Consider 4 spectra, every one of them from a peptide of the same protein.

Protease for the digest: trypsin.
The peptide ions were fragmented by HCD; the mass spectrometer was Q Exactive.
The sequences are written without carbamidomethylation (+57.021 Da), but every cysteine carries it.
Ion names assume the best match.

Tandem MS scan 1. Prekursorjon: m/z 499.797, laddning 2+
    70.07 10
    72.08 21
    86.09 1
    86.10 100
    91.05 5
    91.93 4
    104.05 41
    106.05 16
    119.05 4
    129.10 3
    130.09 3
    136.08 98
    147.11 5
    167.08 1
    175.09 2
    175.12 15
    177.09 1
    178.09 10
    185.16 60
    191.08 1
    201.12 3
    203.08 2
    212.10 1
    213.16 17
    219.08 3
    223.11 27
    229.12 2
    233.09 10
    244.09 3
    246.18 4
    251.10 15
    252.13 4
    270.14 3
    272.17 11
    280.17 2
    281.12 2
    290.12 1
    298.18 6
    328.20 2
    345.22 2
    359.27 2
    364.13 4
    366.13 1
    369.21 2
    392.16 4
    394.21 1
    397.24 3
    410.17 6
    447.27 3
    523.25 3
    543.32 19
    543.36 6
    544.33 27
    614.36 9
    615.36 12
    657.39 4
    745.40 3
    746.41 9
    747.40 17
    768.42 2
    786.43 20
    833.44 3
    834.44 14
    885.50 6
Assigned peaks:
  147.11 y1 +K
  246.18 y2 +V
  359.27 y3 +I
  657.39 y6 +NPS
  786.43 y7 +E
  885.50 y8 +V
  213.16 b2 +IV
  129.10 y1-H2O
  130.09 y1-NH3
  768.42 y7-H2O
  185.16 a2
  280.17 int PSI-H2O
  298.18 int PSI
  397.24 int PSIV
  70.07 immonium P
  72.08 immonium V
  86.10 immonium L/I
Proposed sequence: IVENPSIVK (99%)

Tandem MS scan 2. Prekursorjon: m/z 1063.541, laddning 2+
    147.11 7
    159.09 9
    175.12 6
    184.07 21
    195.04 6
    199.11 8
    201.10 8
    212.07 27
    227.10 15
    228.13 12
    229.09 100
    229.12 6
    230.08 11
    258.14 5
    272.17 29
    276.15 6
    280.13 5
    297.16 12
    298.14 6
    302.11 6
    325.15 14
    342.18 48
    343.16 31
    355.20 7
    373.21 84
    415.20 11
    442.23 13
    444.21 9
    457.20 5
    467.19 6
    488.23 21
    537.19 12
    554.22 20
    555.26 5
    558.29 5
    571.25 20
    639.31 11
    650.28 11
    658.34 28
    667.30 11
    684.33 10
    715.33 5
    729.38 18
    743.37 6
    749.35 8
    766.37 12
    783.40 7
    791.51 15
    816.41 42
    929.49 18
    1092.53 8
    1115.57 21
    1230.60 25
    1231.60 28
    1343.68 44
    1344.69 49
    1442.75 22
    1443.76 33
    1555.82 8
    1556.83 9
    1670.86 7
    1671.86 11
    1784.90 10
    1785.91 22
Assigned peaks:
  147.11 y1 +K
  276.15 y2 +E
  373.21 y3 +P
  488.23 y4 +D
  658.34 y6 +GL
  729.38 y7 +A
  816.41 y8 +S
  929.49 y9 +L
  1115.57 y10 +W
  558.29 y10++
  1230.60 y11 +D
  1343.68 y12 +I
  1442.75 y13 +V
  1555.82 y14 +L
  1670.86 y15 +D
  1784.90 y16 +N
  229.09 b2 +NN
  342.18 b3 +I
  571.25 b5 +ND
  684.33 b6 +L
  783.40 b7 +V
  258.14 y2-H2O
  355.20 y3-H2O
  212.07 b2-NH3
  325.15 b3-NH3
  554.22 b5-NH3
  667.30 b6-NH3
  766.37 b7-NH3
  201.10 a2
  199.11 int PE-CO
  227.10 int PE
  228.13 int NI
  229.12 int DL
  230.08 int ND
  302.11 int DW
  343.16 int IND
  415.20 int IDW
  442.23 int NDLV
  457.20 int NIND
  159.09 immonium W
  1231.60 y11 iso1
  1344.69 y12 iso1
  1443.76 y13 iso1
  1556.83 y14 iso1
  1671.86 y15 iso1
Proposed sequence: NNINDLVIDWLSAGLDPEK (99%)

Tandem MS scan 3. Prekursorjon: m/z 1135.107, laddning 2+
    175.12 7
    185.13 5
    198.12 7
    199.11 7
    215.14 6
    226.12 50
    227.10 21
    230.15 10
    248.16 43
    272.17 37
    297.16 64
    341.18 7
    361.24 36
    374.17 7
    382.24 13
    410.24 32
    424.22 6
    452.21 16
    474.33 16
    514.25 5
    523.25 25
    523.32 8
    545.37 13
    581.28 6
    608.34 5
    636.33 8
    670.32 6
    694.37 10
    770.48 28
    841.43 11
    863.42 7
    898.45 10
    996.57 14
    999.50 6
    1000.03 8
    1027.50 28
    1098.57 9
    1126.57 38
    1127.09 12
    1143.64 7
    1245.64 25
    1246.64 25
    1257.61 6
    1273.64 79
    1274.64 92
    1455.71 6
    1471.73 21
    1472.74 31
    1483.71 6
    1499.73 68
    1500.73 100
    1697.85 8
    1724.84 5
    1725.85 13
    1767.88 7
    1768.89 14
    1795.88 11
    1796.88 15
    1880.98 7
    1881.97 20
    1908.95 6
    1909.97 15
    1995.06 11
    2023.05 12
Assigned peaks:
  248.16 y2 +TK
  361.24 y3 +L
  474.33 y4 +I
  545.37 y5 +A
  770.48 y7 +PQ
  996.57 y9 +PE
  1143.64 y10 +F
  581.28 b4
  694.37 b5 +L
  841.43 b6 +F
  1027.50 b8 +GE
  1126.57 b9 +V
  1273.64 b10 +F
  1499.73 b12 +PE
  1724.84 b14 +PQ
  1795.88 b15 +A
  1908.95 b16 +I
  230.15 y2-H2O
  999.50 a8
  1098.57 a9
  1245.64 a10
  1471.73 a12
  1767.88 a15
  1880.98 a16
  297.16 int PQA
  374.17 int FPE
  410.24 int PQAI
  452.21 int PEPQ
  523.25 int PEPQA
  523.32 int PQAIL
  636.33 int PEPQAI
  1246.64 a10 iso1
  1274.64 b10 iso1
  1472.74 a12 iso1
  1500.73 b12 iso1
  1768.89 a15 iso1
  1796.88 b15 iso1
Proposed sequence: RFNYLFGEVFPEPQAILTK (99%)

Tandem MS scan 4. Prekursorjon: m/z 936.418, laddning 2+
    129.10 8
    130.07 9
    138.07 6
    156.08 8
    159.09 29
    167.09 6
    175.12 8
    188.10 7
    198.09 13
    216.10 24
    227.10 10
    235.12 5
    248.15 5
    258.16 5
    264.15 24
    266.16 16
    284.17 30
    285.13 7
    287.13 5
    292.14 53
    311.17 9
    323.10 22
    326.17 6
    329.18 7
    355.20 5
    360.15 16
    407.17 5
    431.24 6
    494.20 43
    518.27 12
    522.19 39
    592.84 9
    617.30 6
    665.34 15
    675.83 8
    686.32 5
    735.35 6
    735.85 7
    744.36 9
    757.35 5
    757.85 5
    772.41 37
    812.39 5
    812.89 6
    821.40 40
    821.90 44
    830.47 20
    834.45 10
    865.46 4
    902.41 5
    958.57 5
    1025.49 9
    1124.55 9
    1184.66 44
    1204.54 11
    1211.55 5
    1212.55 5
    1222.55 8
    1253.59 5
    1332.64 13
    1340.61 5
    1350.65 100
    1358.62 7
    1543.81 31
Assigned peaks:
  284.17 y2 +HK
  431.24 y3 +F
  518.27 y4 +S
  665.34 y5 +F
  865.46 y7 +TV
  1025.49 y8 +C
  1124.55 y9 +V
  1253.59 y10 +E
  1350.65 y11 +P
  675.83 y11++
  744.36 y12++ +H
  821.40 y14++ +PG
  522.19 b5
  129.10 y1-H2O
  266.16 y2-H2O
  1332.64 y11-H2O
  735.35 y12-H2O++
  812.39 y14-H2O++
  494.20 a5
  292.14 int PGH
  326.17 int PEV
  407.17 int DPGH
  617.30 int PGHPEV
  686.32 int PEVCTV
  735.85 y12-H2O++ iso1
  812.89 y14-H2O++ iso1
  821.90 y14++ iso1
Proposed sequence: DDPGHPEVCTVFSFHK (90%)

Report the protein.
Tryptophan--tRNA ligase (trpS, A3DD92, Acetivibrio thermocellus).

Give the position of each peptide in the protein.
NNINDLVIDWLSAGLDPEK (59-77), RFNYLFGEVFPEPQAILTK (166-184), DDPGHPEVCTVFSFHK (230-245), IVENPSIVK (291-299).

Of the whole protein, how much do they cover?
A total of 63 of 329 residues (19%).